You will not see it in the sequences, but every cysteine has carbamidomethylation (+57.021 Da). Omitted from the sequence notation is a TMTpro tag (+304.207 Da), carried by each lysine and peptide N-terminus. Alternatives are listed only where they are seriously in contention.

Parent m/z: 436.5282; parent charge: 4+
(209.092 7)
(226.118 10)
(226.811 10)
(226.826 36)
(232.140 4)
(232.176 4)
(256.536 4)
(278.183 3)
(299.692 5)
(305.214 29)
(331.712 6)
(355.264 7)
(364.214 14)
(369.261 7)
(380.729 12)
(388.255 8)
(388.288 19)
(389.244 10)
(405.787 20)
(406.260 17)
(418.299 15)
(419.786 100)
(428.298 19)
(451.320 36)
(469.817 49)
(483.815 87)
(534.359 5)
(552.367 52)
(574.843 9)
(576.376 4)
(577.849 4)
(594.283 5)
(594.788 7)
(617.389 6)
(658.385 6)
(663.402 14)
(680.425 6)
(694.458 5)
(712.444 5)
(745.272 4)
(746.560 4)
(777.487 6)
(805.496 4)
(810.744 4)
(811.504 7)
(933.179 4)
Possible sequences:
- TKQPQTK (prob. 99%)
Mods: only the fixed ones
Precursor mass error: -2.0 ppm
Share of listed intensity explained: 55%
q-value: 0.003
From protein: Coproporphyrinogen-III oxidase (hemN, Q6MHT5)
Location: 437-443
Protein's organism: Bdellovibrio bacteriovorus
Observed mass: 1742.084 Da
Residues whose order the peaks leave open: none
Explained peaks: internal QP 226.12, tag ion 305.21, y3-H2O 2+ 331.71, y4-NH3 2+ 380.73, y4 2+ 389.24, b1 406.26, b2 2+ 419.79, y1 451.32, b3 2+ 483.82, y2-H2O 534.36, y2 552.37, y3-NH3 663.40, y3 680.43

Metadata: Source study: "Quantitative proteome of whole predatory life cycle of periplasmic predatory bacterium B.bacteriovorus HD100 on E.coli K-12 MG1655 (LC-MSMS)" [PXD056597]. Species: Bdellovibrio bacteriovorus HD100. Recorded for this sample: strain: HD100 and K-12 MG1655; material: cell pellet; genotype: wild type; medium: Ca/HEPES buffer. The peptides result from digestion with trypsin. Data were collected on Orbitrap Fusion Lumos.